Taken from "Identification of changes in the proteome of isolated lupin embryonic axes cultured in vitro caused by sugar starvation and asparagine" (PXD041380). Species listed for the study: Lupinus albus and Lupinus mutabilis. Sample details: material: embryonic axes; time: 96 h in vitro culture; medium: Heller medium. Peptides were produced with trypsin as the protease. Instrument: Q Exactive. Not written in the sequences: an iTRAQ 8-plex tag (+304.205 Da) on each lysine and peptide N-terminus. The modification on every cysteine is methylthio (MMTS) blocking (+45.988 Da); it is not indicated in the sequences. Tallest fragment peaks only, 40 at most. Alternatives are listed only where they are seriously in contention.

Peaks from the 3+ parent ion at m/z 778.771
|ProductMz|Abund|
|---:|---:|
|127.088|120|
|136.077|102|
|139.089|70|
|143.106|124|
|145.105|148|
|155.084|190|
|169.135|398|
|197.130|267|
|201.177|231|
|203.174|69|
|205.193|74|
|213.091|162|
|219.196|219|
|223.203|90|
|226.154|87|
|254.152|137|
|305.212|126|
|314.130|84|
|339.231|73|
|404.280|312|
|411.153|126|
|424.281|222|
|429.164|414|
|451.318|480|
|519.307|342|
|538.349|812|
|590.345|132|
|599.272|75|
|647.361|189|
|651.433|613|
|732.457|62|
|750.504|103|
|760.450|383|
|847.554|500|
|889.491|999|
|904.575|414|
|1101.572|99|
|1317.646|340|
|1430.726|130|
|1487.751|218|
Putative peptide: VN[Deamidated]AGIEPDTDLGPVISK
Posterior probability: 99%
Elemental formula: C89[13C]14H172N24[15N]2O34 | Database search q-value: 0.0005 | Observed mass: 2333.291 Da | Order taken from the database: P7-D8, T9-D10
Annotated peaks: 451.318 = y(1), 538.349 = y(2), 651.433 = y(3), 750.504 = y(4), 847.554 = y(5), 424.281 = y(5)²⁺, 904.575 = y(6), 404.280 = b(1), 519.307 = b(2), 590.345 = b(3), 647.361 = b(4), 760.450 = b(5), 889.491 = b(6), 1101.572 = b(8), 1317.646 = b(10), 1430.726 = b(11), 1487.751 = b(12), 732.457 = a(5), 429.164 = int. PDTD, 305.212 = whole tag